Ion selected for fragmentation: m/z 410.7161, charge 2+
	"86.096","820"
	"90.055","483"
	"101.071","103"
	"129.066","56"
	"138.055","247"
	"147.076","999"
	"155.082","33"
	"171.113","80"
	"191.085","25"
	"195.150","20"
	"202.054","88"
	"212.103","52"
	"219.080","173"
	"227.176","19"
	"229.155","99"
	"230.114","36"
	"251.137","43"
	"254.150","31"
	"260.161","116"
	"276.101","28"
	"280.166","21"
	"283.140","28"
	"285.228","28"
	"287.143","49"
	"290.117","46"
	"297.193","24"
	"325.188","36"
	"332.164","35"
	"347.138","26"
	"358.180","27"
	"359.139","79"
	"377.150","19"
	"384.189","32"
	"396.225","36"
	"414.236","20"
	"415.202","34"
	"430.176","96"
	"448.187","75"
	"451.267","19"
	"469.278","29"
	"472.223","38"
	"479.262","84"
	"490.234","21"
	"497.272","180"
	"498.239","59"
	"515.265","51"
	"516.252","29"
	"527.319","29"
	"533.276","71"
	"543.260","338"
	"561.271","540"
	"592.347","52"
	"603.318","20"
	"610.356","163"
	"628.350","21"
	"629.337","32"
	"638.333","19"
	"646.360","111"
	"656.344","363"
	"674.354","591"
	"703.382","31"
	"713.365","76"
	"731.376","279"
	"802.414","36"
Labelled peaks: imm(L/I) 86.096; y1+ 90.055; y2-H2O+ 129.066; y2+ 147.076; b2-CH4SO+ 155.082; internal LG 171.113; a2+ 191.085; internal AGT-H2O 212.103; b2+ 219.080; internal LL 227.176; internal AGT 230.114; y3+ 260.161; internal M(+15.99)AG 276.101; b4-CH4SO+ 283.140; b3+ 290.117; b4+ 347.138; internal M(+15.99)AGT 377.150; b5-CH4SO+ 384.189; b5-H2O+ 430.176; b5+ 448.187; b6-CH4SO+ 497.272; a6+ 533.276; b6-H2O+ 543.260; b6+ 561.271; b7-CH4SO+ 610.356; a7+ 646.360; b7-H2O+ 656.344; b7+ 674.354; a8+ 703.382; b8-H2O+ 713.365; b8+ 731.376
Top hit: AM(+15.99)AGTLLGA, probability 0.99
Elemental formula: C34H61N9O12S
Monoisotopic mass: 819.4160 Da
Backbone bonds with an ion: 7 of 8
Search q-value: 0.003
Protein's organism: Homo sapiens
Measured neutral mass: 819.418 Da

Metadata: The sample is from Homo sapiens. Sample conditions: run type: fraction series; strain: SK-N-MC expressing HLA-A*02:01; material: cells; health: Ewing sarcoma; treatment: untreated; extract: HLA class I peptides (bb7.2 immunoprecipitation); fraction: 10. Digestion: none; peptides measured without protease treatment. Instrument of acquisition: Orbitrap Fusion.